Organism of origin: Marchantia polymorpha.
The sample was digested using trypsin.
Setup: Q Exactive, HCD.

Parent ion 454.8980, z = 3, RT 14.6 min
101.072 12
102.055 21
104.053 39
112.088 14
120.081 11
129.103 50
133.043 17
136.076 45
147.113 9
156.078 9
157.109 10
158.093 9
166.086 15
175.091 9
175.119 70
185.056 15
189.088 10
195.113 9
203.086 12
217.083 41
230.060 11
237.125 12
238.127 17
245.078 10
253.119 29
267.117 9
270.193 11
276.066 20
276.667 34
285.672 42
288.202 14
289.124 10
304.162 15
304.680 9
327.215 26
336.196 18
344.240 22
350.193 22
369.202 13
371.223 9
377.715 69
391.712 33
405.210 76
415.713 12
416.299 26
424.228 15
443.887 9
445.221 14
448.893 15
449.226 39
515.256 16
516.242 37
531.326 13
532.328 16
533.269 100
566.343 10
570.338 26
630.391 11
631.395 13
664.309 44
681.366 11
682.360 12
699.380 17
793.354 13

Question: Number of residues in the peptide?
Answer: 11 residues.

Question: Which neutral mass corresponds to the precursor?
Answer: In daltons, 1361.672, from (m/z − 1.00728) × 3.

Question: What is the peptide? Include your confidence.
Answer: RLGKDEMQTER, 99%

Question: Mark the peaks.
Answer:
175.119,y1
304.162,y2
405.210,y3
533.269,y4
664.309,y5
793.354,y6
270.193,b2
327.215,b3
570.338,b5
285.672,b5²⁺
699.380,b6
350.193,b6²⁺
415.713,b7²⁺
157.109,y1-H2O
158.093,y1-NH3
515.256,y4-H2O
516.242,y4-NH3
276.667,b5-H2O²⁺
681.366,b6-H2O
682.360,b6-NH3
448.893,parent-H2O³⁺
449.226,parent-NH3³⁺
217.083,DE-CO internal
245.078,DE internal
101.072,immonium Q
102.055,immonium E
104.053,immonium M
112.088,immonium R-NH3

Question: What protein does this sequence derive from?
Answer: DNA-directed RNA polymerase subunit (AXG93_4542s1070, A0A176W301), residues 1106 to 1116 (not unique: other genes encoding it, 1).

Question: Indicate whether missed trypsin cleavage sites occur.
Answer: The peptide has 2, after R1 and K4.

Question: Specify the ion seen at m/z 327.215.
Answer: m/z 327.215 represents b3, namely the first 3 residues (RLG), charge 1+.

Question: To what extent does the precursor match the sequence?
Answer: By calculation the m/z is 454.8980, which means an error of 0.0 ppm.